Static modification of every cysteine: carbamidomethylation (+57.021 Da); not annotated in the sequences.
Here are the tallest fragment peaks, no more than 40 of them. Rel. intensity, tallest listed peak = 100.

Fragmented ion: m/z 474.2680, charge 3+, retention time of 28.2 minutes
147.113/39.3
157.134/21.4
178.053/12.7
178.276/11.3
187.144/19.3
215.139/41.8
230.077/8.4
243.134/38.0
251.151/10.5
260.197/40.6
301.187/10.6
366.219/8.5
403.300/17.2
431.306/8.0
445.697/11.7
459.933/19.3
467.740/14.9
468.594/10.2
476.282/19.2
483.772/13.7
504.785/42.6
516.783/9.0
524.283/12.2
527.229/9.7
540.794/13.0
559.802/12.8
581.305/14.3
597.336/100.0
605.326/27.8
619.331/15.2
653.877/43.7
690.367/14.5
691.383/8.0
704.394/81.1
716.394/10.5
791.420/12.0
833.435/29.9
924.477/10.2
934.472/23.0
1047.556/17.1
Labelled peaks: y1+ +K 147.11, y2+ +I 260.20, y5+ +TEE 619.33, y6+ +A 690.37, y8+ +PH 924.48, y9++ +R 540.79, y10++ +I 597.34, y11++ +I 653.88, b6++ 366.22, b9++ +ATE 516.78, b10++ +E 581.31, p-NH3+++ 468.59
Assignment: [Carbamyl]-AIIRPHATEEIK (favoured, 80%)

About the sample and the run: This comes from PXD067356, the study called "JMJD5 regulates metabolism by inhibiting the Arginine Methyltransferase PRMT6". Organisms in this study: Homo sapiens and Mus musculus. Conditions of this sample: genotype: JMJD5 catalytically dead mutant. Enzyme: trypsin. The peptide ions were fragmented by HCD; the mass spectrometer was Orbitrap Fusion Lumos.